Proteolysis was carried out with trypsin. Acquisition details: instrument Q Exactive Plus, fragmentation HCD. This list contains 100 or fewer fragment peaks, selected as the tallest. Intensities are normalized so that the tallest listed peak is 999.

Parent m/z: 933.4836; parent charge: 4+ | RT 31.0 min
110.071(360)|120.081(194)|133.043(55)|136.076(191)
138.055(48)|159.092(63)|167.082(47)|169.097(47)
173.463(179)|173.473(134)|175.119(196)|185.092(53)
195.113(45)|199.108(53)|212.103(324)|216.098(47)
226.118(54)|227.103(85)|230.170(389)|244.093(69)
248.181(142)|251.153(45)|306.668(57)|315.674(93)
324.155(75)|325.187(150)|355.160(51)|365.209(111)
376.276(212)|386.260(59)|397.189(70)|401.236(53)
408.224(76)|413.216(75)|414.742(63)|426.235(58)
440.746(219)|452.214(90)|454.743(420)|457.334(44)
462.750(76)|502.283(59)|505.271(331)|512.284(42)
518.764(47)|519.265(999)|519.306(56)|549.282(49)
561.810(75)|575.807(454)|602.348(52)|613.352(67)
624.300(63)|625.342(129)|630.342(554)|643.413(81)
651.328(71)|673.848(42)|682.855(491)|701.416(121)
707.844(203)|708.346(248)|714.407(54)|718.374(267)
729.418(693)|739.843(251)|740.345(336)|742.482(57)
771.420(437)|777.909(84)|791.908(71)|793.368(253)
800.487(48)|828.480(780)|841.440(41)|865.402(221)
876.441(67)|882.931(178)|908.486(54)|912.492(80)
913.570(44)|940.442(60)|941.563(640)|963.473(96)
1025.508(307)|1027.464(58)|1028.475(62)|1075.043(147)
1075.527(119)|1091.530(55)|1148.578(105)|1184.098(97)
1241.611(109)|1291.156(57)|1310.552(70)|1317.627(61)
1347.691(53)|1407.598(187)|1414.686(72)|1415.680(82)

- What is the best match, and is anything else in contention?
  [TMT6plex]-PTANTGHELVDAFVWVK[TMT6plex]PGGESDGTSDTSAAR
Confidence: 90%

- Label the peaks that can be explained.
  110.071 → imm(H)
120.081 → imm(F)
159.092 → imm(W)
175.119 → y1
212.103 → PGG internal
230.170 → whole tag
244.093 → GGE internal
454.743 → b7++
505.271 → y5
519.265 → b8++
575.807 → b9++
613.352 → b4
625.342 → b10++
643.413 → WVK[TMT6plex] internal
673.848 → b11-H2O++
682.855 → b11++
714.407 → b5
718.374 → b12++
742.482 → VWVK[TMT6plex] internal
771.420 → b6
791.908 → b13++
841.440 → b14++
865.402 → y9
882.931 → y16++
908.486 → b7
1025.508 → y18++
1075.043 → y19++
1148.578 → y20++
1184.098 → y21++
1241.611 → y22++
1291.156 → y23++
1310.552 → y14
1347.691 → y24++
1407.598 → y15

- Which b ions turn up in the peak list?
  b4, b5, b6, b7, b8, b9, b10, b11, b12, b13 and b14.

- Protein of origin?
  Glucanase (CTHT_0050750, G0SD43, Chaetomium thermophilum), residues 409 to 440.